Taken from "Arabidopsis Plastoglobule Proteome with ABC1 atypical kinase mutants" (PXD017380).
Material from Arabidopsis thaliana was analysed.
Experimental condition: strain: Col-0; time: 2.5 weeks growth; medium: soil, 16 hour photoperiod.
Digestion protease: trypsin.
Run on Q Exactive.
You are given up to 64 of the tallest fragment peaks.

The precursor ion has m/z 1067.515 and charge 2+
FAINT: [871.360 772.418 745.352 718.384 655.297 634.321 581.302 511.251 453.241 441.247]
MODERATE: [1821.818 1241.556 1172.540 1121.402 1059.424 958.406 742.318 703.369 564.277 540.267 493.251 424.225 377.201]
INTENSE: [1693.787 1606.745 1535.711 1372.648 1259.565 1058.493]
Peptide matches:
1. QALQSAYLSLTSESDYTEK [0.99]
Theoretical neutral mass: 2133.0114 Da
Share of listed intensity explained: 91%
Annotation: y15 1693.79 | y11 1259.57 | y13 1535.71 | y12 1372.65 | precursor-H2O^2 1058.49 | y14 1606.75 | y16 1821.82 | y10 1172.54 | y8 958.41 | y6 742.32 | y4 540.27 | y11-H2O 1241.56 | b4-NH3 424.23 | y3 377.20 | b6-H2O 581.30 | y5 655.30 | y7 871.36 | b7-NH3 745.35 | b5-NH3 511.25 | b4 441.25